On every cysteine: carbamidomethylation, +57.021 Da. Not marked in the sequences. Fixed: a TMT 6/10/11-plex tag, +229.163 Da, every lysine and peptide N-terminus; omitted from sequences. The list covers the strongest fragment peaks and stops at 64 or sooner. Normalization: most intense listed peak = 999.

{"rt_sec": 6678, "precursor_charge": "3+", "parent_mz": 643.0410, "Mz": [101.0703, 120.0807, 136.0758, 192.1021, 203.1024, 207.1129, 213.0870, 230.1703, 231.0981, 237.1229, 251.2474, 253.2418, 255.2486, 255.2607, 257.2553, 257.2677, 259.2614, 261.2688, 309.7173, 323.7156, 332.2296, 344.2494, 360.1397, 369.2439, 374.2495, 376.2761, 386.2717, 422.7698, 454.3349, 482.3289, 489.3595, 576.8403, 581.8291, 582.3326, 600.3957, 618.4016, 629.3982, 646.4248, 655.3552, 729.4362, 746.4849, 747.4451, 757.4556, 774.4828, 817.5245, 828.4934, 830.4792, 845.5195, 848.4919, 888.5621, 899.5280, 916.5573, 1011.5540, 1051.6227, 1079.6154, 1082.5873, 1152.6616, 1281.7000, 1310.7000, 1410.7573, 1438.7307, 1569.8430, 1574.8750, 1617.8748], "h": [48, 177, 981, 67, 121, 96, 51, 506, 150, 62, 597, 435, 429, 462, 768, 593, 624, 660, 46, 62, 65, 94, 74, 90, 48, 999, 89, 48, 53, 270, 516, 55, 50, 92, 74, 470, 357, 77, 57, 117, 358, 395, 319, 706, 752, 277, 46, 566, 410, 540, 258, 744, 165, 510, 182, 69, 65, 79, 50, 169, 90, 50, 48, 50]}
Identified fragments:
m/z 376.2761: y1
m/z 489.3595: y2
m/z 618.4016: y3
m/z 747.4451: y4
m/z 848.4919: y5
m/z 1011.5540: y6
m/z 1082.5873: y7
m/z 1281.7000: y9
m/z 386.2717: b1
m/z 646.4248: b3
m/z 323.7156: b3++
m/z 774.4828: b4
m/z 845.5195: b5
m/z 916.5573: b6
m/z 1079.6154: b7
m/z 655.3552: b9++
m/z 600.3957: y3-H2O
m/z 729.4362: y4-H2O
m/z 830.4792: y5-H2O
m/z 1410.7573: y10-H2O
m/z 482.3289: b2-NH3
m/z 629.3982: b3-NH3
m/z 757.4556: b4-NH3
m/z 828.4934: b5-NH3
m/z 899.5280: b6-NH3
m/z 581.8291: b8-H2O++
m/z 746.4849: a4
m/z 817.5245: a5
m/z 888.5621: a6
m/z 1051.6227: a7
m/z 203.1024: internal TE-CO
m/z 213.0870: internal TE-H2O
m/z 231.0981: internal TE
m/z 360.1397: internal TEE
m/z 101.0703: Q immonium
m/z 120.0807: F immonium
m/z 136.0758: Y immonium
m/z 230.1703: tag ion
Match: RLFQAAYTEEIK
Estimated confidence: confident
Chemical formula: C83[13C]8H145N19[15N]2O24 | Calculated mass: 1926.0980 Da | Precursor mass error: +1.6 ppm | Explained intensity: 67% | Bond coverage: 10 of 11 | Measured neutral mass: 1926.101 Da | Order taken from the database: L2-F3

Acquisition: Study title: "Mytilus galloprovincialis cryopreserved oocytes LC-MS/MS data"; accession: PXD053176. The biological material was derived from Mytilus galloprovincialis. Peptides were produced with trypsin as the protease. Tandem mass spectra were obtained on LTQ Orbitrap Elite.